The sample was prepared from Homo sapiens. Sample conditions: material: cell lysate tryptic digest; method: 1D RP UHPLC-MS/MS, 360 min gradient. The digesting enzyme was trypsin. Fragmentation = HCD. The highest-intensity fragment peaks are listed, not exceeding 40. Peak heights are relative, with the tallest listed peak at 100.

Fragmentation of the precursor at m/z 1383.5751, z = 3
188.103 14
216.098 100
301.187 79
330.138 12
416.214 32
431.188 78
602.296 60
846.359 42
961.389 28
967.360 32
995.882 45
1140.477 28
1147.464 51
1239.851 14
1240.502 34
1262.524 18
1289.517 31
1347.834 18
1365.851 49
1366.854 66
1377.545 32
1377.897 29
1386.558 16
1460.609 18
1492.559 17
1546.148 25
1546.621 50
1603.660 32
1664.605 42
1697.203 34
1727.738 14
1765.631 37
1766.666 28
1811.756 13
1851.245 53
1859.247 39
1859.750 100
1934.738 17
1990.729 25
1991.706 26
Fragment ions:
- a2, 188.103
- b2, 216.098
- y3, 301.187
- b3, 330.138
- y4, 416.214
- b4, 431.188
- y5, 602.296
- y7, 846.359
- y8, 961.389
- y17²⁺, 967.360
- y18²⁺, 995.882
- b10-H2O, 1140.477
- y9, 1147.464
- y23²⁺, 1289.517
- y11, 1377.545
- y25²⁺, 1386.558
- y12, 1492.559
- y28²⁺, 1546.148
- y29²⁺, 1603.660
- y14, 1664.605
- y15, 1765.631
- y33²⁺, 1859.247
- y33²⁺ iso1, 1859.750
- y18, 1990.729
Candidate peptides:
* NTNTPNNWDTAFGHPQAYQGPATGDDDDWDEDWDGPK isolated at M+1 (confidence 85%)
* other (confidence 15%)
PTMs: none
Formula: C179H239N49O67
Intensity explained: 68%
From protein: Sorting nexin-9 (SNX9, Q9Y5X1)
Taxon: Homo sapiens
Precursor neutral mass: 4147.703 Da (M+1 peak)